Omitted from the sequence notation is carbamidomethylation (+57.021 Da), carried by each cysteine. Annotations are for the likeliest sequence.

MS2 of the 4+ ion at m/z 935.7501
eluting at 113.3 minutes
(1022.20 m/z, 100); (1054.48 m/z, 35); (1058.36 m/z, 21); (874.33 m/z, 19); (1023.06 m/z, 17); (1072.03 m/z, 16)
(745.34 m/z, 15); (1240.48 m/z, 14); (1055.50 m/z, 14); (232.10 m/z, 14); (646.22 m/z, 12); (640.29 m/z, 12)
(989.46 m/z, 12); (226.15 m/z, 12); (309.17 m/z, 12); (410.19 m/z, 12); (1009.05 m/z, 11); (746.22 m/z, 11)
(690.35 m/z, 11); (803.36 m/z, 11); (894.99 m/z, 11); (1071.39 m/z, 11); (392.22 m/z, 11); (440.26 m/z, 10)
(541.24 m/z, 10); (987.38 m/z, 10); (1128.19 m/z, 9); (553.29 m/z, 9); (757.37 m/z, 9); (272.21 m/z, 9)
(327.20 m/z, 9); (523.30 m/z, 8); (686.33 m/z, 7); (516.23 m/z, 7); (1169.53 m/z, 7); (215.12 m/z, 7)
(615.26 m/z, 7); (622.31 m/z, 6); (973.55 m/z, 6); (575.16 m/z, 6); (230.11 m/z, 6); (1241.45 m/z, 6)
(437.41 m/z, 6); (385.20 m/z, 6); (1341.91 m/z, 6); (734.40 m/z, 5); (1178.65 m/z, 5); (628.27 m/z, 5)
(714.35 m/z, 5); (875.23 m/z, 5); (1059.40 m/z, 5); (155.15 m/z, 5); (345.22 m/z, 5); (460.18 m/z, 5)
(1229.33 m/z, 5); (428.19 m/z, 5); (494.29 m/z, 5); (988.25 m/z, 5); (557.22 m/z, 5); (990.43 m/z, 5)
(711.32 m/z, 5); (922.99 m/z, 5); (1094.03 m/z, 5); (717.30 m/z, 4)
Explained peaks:
- y2, 272.21
- y3, 385.20
- y4, 516.23
- y5, 615.26
- y6, 686.33
- y7, 757.37
- y10, 1054.48
- y11, 1169.53
- y12, 1240.48
- y18++, 922.99
- y19++, 973.55
- y20++, 1022.20
- y21++, 1072.03
- y22++, 1128.19
- y23++, 1178.65
- y24++, 1229.33
- y27++, 1341.91
- b2, 232.10
- b3, 345.22
- b4, 460.18
- b5, 575.16
- b6, 646.22
- b7, 745.34
- b8, 874.33
- b9, 987.38
- b10, 1058.36
- b3-H2O, 327.20
- b5-H2O, 557.22
- b6-H2O, 628.27
- a7, 717.30
- y27+++ or y17++, 894.99
- b8 isotope, 875.23
- b9 isotope, 988.25
- y10 isotope, 1055.50
- b10 isotope, 1059.40
- y12 isotope, 1241.45
Candidates, best first: {"ACLDDAVELAPGATTLVPTGLAIHIADPSLAAVMLPR": "very high"}
Calculated monoisotopic mass: 3738.9689 Da | Precursor mass error: +0.7 ppm | Explained intensity: 64% | Bond coverage: 25 of 36 | Order taken from the database: A1-C2, P11-A13, G20-I25, P28-L30, P36-R37

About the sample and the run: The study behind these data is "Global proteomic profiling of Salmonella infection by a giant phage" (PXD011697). The sample derives from Salmonella phage SPN3US. The sample: material: cells; medium: M9CA medium with glucose. Digestion was done with trypsin. These spectra were measured on Orbitrap Fusion Lumos. MS2 resolution: low (0.5 m/z tolerance).